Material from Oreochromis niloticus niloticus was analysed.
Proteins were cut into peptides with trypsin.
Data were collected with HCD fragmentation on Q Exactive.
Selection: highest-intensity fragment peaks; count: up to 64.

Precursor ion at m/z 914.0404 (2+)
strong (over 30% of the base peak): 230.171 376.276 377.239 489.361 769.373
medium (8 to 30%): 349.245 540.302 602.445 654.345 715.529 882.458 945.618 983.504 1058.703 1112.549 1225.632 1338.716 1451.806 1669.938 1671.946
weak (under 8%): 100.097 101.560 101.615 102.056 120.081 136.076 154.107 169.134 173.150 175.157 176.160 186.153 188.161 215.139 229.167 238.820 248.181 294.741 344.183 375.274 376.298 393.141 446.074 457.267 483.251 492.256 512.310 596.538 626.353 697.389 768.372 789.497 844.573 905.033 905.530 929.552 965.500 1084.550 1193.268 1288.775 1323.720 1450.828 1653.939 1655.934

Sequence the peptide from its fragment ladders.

The precursor sits at m/z 914.0404 with charge 2+, so the neutral mass is 1826.066 Da.

y ions, from the C-terminus, starting at water plus a proton (19.018):
y1 376.276: +357.258 = K(+229.16)
y2 489.361: +113.085 = L/I
y3 602.445: +113.084 = L/I
y4 715.529: +113.084 = L/I
y5 844.573: +129.044 = E
y6 945.618: +101.045 = T
y7 1058.703: +113.085 = L/I
y? 1450.828: +392.125 = a gap that this step does not resolve
Gap between the last y ion and the whole peptide (MH+): 376.25 = F with the terminal +229.16

b series, read from the N-terminus, starting from a proton (1.007):
b1 377.239: +376.232 = F with the terminal +229.16
b2 540.302: +163.063 = Y
b3 654.345: +114.043 = N
b4 769.373: +115.028 = D
b5 882.458: +113.085 = L/I
b6 983.504: +101.046 = T
b7 1112.549: +129.045 = E
b8 1225.632: +113.083 = L/I
b9 1338.716: +113.084 = L/I
b10 1451.806: +113.090 = L/I
Taking water and the last b ion from MH+ leaves 357.26 = K(+229.16)

Spectrum assigned to (+229.16)-FYNDLTEILLK(+229.16) (calc. 1826.060 Da). The steps do not tell L from I, so the letters chosen there are not shown by the ladders.

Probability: 0.99
Peak identities: y1 376.276, y2 489.361, y3 602.445, y4 715.529, y5 844.573, y6 945.618, y7 1058.703, y10 1450.828, b1 377.239, b2 540.302, b3 654.345, b4 769.373, b5 882.458, b6 983.504, b7 1112.549, b8 1225.632, b9 1338.716, b10 1451.806, b6-H2O 965.500, a1 349.245, a2 512.310, a3 626.353, a7 1084.550, precursor-H2O++ 905.033, precursor-NH3++ 905.530, int LT 215.139, int LTE 344.183, int YND 393.141, int LTEI 457.267, immonium E 102.056, immonium F 120.081, immonium Y 136.076, cleaved tag 230.171